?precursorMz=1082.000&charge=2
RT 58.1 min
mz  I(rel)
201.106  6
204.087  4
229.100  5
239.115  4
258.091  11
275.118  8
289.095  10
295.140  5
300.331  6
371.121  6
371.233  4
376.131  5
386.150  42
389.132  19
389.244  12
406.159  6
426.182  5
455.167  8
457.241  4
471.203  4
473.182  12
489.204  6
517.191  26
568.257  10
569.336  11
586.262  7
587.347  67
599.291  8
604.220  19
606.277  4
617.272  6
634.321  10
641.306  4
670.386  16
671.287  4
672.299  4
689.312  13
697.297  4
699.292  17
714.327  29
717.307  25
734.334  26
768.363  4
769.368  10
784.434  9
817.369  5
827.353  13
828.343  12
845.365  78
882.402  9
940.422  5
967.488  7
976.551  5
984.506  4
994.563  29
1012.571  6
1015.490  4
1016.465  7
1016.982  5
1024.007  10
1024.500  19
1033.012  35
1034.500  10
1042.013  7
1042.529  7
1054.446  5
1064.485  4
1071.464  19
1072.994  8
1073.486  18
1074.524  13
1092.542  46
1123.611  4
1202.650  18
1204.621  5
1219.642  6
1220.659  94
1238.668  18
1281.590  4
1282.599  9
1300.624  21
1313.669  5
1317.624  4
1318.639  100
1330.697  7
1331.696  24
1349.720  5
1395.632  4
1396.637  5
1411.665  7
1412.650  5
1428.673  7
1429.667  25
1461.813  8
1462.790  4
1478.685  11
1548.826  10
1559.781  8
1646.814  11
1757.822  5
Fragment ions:
  389.24 y3
  587.35 y5
  768.36 y6
  882.40 y7
  1092.54 y9
  1318.64 y11
  1559.78 y13
  1646.81 y14
  229.10 b2
  389.13 b3
  517.19 b4
  604.22 b5
  717.31 b6
  845.37 b7
  1071.46 b9
  1281.59 b11
  1395.63 b12
  371.23 y3-18
  569.34 y5-18
  670.39 y6-98
  784.43 y7-98
  994.56 y9-98
  1074.52 y9-18
  1123.61 y10-98
  1220.66 y11-98
  1300.62 y11-18
  1428.67 y12-18
  1429.67 y12-17
  1461.81 y13-98
  1548.83 y14-98
  1757.82 y15-17
  967.49 y17-98^2
  371.12 b3-18
  699.29 b6-18
  827.35 b7-18
  828.34 b7-17
  1054.45 b9-17
  1478.69 b13-98
  201.11 a2
  689.31 a6
  817.37 a7
  1033.01 precursor-98^2
  1072.99 precursor-18^2
  1073.49 precursor-17^2
  239.12 internal TH
  258.09 internal PC[Carbamidomethyl]
  289.10 internal C[Carbamidomethyl]Q
  376.13 internal C[Carbamidomethyl]QS
  386.15 internal PC[Carbamidomethyl]Q
  457.24 internal QSLQ
  473.18 internal PC[Carbamidomethyl]QS
  714.33 internal PC[Carbamidomethyl]QSLQ
  1396.64 b12 iso1
Shortlist:
- MPC[Carbamidomethyl]QSLQPEPINT[Phospho]PTHTK[Label:2H(4)] (confidence 98%)
Theoretical neutral mass: 2161.9839 Da | Backbone bonds with an ion: 11 of 17 | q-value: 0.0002 | Neutral mass: 2161.985 Da

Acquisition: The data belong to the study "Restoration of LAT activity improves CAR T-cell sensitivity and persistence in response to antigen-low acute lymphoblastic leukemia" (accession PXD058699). Taxon: Homo sapiens. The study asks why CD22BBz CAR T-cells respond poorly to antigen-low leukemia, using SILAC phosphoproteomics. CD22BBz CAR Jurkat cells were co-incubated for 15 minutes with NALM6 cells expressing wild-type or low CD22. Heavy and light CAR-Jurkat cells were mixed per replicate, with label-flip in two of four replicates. Sample conditions: strain: Jurkat (CD22BBz CAR clone) co-incubated with NALM6; material: cells; time: 15 min co-incubation; extract: phosphopeptides (TiO2 and Fe-NTA enrichment); fraction: high pH fraction 11. Proteins were subjected to digestion with trypsin. MS2 spectra: HCD, acquired on Q Exactive HF-X.